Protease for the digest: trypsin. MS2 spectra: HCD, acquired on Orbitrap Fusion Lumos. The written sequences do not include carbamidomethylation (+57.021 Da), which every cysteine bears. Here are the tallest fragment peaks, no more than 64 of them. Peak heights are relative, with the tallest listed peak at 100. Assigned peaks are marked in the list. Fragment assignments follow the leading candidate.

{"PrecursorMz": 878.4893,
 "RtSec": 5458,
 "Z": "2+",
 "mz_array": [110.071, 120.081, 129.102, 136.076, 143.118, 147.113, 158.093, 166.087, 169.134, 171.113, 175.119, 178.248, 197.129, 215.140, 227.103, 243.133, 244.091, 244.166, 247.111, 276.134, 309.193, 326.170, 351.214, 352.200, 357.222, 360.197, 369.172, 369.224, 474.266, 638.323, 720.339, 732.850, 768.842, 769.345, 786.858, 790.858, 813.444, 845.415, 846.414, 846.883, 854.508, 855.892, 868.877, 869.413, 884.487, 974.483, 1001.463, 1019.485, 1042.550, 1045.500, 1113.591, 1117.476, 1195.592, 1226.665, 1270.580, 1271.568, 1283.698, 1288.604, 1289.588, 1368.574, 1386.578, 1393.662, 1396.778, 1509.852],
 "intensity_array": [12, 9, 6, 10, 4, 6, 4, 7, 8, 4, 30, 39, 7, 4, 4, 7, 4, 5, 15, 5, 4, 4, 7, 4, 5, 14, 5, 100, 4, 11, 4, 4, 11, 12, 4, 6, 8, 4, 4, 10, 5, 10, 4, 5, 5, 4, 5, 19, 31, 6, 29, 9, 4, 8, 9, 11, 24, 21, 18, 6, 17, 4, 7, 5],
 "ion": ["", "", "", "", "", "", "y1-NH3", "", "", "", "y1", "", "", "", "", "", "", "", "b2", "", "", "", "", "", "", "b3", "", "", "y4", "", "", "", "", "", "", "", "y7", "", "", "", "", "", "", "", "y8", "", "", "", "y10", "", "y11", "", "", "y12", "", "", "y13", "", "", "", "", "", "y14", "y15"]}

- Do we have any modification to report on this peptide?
  Yes, it bears oxidation on M2.

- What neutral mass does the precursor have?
  With 1.00728 as the proton mass, (m/z − 1.00728) × 2 = 1754.964 Da.

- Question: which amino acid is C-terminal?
  Arginine (R)

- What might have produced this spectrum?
  VM[Oxidation]LLGIAGTAPLEEGIR - secure, 99%

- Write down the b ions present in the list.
  b2 and b3.

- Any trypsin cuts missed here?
  Missed cleavages: none.

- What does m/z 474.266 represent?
  You are looking at y4 at m/z 474.266, which corresponds to the last 4 residues (EGIR), charge 1+.